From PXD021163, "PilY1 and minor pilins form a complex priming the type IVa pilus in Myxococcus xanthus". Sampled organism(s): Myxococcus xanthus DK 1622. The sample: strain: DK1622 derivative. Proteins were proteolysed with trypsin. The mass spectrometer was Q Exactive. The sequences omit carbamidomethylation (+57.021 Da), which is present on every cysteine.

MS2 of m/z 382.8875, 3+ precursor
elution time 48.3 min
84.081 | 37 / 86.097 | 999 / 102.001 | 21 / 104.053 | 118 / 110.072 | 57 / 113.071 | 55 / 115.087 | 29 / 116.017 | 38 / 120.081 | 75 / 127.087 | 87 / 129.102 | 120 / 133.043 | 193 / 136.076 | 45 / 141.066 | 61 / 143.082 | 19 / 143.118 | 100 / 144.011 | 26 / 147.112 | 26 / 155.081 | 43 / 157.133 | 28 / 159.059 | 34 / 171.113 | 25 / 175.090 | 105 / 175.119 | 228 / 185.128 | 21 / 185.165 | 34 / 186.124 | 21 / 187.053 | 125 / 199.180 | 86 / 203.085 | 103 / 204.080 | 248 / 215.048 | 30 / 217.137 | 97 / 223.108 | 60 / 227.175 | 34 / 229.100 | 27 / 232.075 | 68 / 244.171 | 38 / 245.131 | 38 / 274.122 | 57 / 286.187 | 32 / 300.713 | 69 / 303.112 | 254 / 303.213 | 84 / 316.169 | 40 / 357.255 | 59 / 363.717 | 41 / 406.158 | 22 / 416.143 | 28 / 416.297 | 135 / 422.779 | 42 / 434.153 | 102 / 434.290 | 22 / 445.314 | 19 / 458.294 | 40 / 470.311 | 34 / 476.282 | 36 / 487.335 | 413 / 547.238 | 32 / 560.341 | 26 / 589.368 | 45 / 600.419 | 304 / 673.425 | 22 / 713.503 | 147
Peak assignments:
| m/z | ion |
|---|---|
| 175.12 | y1 |
| 303.21 | y2 |
| 416.30 | y3 |
| 487.34 | y4 |
| 244.17 | y4 2+ |
| 600.42 | y5 |
| 300.71 | y5 2+ |
| 713.50 | y6 |
| 357.26 | y6 2+ |
| 422.78 | y7 2+ |
| 458.29 | y8 2+ |
| 232.08 | b2 |
| 303.11 | b3 |
| 434.15 | b4 |
| 547.24 | b5 |
| 286.19 | y2-NH3 |
| 470.31 | y4-NH3 |
| 416.14 | b4-H2O |
| 133.04 | a1 |
| 204.08 | a2 |
| 406.16 | a4 |
| 115.09 | internal AA-CO |
| 143.08 | internal AA |
| 157.13 | internal LA-CO |
| 175.09 | internal AM-CO |
| 185.13 | internal LA |
| 199.18 | internal IL-CO |
| 203.09 | internal AM |
| 217.14 | internal MI-CO |
| 227.18 | internal IL |
| 245.13 | internal MI |
| 274.12 | internal AAM |
| 316.17 | internal AMI |
| 84.08 | Imm-K-NH3 |
| 86.10 | Imm-L/I |
| 104.05 | Imm-M |
Best hit: CAAMILALKR
Match confidence: 0.99
Mods: only the fixed ones; Monoisotopic mass: 1145.6413 Da; Mass error: -0.6 ppm; Protein match: Glu/Leu/Phe/Val dehydrogenase family protein (MXAN_4327, Q1D4C2); Location: 488-497; Order not shown by the fragments: C1-A2